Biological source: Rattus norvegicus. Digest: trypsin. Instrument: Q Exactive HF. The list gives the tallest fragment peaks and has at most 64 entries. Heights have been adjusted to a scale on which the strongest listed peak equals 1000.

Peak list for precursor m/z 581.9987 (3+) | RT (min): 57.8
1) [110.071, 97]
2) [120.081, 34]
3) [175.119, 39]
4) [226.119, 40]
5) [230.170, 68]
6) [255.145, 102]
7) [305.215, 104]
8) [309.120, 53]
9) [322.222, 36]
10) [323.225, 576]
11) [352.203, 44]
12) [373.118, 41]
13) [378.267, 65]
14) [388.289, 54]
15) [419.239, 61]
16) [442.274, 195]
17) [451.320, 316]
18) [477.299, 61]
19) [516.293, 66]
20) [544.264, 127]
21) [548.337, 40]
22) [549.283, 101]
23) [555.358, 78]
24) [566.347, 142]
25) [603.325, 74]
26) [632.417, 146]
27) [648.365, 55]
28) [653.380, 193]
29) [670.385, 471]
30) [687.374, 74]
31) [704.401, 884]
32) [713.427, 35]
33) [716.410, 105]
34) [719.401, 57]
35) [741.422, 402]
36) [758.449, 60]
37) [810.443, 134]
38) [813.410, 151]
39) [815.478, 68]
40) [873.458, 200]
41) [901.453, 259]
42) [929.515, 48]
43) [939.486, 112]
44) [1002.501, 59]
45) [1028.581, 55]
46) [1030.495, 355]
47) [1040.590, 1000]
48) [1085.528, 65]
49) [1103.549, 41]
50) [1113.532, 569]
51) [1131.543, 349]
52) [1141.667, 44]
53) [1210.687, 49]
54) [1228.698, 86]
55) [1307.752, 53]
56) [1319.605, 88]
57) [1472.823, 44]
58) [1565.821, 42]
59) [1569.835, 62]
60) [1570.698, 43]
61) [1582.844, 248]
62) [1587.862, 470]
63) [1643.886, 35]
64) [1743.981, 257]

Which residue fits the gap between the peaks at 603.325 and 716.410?
A residue mass of 113.084, that of leucine or isoleucine (L/I), matches the observed gap of 113.085.

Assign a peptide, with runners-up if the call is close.
(tmtpro)-RQDPQVLSPFPR (almost certain)

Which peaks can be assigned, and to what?
1040.59 y9 | 704.40 b3 | 1743.98 prec | 716.41 y6 | 305.22 cleaved tag | 255.15 y2-NH3 | 1228.70 b8 | 687.37 b3-NH3 | 603.33 y5 | 815.48 y7 | 516.29 y4 | 419.24 y3 | 1028.58 b6 | 1210.69 b8-H2O | 929.52 b5 | 1141.67 b7 | 1472.82 b10 | 175.12 y1 | 120.08 imm(F)

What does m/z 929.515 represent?
The peak at m/z 929.515 is b5: the first 5 residues (RQDPQ), charge 1+.

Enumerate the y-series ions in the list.
y1, y3, y4, y5, y6, y7 and y9.